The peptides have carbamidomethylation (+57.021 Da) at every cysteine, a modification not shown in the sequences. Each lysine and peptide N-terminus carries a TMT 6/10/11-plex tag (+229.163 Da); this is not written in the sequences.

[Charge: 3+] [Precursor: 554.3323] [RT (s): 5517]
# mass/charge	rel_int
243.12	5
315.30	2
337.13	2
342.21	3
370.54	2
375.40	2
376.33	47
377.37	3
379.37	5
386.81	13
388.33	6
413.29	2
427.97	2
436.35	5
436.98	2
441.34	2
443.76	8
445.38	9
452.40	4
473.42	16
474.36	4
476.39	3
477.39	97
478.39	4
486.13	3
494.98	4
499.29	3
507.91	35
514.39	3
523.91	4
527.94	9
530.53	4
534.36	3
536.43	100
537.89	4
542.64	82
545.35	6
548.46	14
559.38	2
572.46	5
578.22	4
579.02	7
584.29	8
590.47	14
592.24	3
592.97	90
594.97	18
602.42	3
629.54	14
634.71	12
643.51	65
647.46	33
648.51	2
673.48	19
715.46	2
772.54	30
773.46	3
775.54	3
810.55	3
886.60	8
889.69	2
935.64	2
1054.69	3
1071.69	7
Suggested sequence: NVVMVNQGLTK
Estimated confidence: firm
Also possible: n/a
Precursor mass error: +0.2 ppm
Explained intensity: 73%
Organism: Homo sapiens
Neutral mass: 1659.975 Da
Order taken from the database: N1-M4
Fragment annotation: 376.33: y(1); 477.39: y(2); 590.47: y(3); 647.46: y(4); 775.54: y(5); 388.33: y(5)++; 889.69: y(6); 445.38: y(6)++; 494.98: y(7)++; 673.48: b(4); 772.54: b(5); 386.81: b(5)++; 886.60: b(6); 507.91: b(7)++; 1071.69: b(8); 536.43: b(8)++; 592.97: b(9)++; 643.51: b(10)++; 572.46: y(3)-H2O; 629.54: y(4)-H2O; 634.71: b(10)-H2O++; 514.39: a(3); 548.46: precursor-H2O+++; 377.37: y(1) M+1; 478.39: y(2) M+1; 648.51: y(4) M+1; 773.46: b(5) M+1

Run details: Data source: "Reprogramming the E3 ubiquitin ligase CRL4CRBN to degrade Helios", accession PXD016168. The sample analysed here came from Homo sapiens. Enzyme used for proteolysis: trypsin. These are CID spectra acquired on Orbitrap Fusion Lumos. MS2 resolution: low (0.5 m/z tolerance).